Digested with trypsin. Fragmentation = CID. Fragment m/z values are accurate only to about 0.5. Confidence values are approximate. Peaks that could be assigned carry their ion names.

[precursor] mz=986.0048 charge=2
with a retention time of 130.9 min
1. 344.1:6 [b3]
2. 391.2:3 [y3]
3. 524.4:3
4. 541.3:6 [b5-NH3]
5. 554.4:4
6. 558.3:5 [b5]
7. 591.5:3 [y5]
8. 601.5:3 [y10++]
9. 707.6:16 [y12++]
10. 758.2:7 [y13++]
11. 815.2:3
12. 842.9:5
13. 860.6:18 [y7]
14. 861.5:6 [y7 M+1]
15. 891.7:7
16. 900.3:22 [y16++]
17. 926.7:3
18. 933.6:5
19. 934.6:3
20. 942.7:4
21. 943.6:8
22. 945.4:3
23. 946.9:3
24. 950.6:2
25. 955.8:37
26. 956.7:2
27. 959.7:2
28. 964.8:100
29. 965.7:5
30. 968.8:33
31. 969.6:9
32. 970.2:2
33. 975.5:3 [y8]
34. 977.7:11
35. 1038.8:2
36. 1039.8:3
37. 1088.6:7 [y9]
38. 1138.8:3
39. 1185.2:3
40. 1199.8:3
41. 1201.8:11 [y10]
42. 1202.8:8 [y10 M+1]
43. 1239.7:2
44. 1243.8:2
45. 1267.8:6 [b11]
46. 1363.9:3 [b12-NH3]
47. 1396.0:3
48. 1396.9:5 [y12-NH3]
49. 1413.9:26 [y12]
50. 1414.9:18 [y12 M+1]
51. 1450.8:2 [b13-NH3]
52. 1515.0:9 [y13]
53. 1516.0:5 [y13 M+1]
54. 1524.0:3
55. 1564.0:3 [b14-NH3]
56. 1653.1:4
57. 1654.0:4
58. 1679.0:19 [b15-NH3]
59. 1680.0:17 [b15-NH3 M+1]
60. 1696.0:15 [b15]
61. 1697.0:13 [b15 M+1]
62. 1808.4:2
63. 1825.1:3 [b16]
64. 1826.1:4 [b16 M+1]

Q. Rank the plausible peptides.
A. [Carbamyl]-ENGLTPDIIDRLSLDEK, 0.90

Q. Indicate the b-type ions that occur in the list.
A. b3, b5, b11, b15 and b16.

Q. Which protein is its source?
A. Gamma-glutamyl phosphate reductase (proA, P39821), residues 57 to 73.

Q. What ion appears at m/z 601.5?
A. m/z 601.5 represents y10++, namely the last 10 residues (IIDRLSLDEK), charge 2+.

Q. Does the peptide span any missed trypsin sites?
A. Missed after R11; count 1.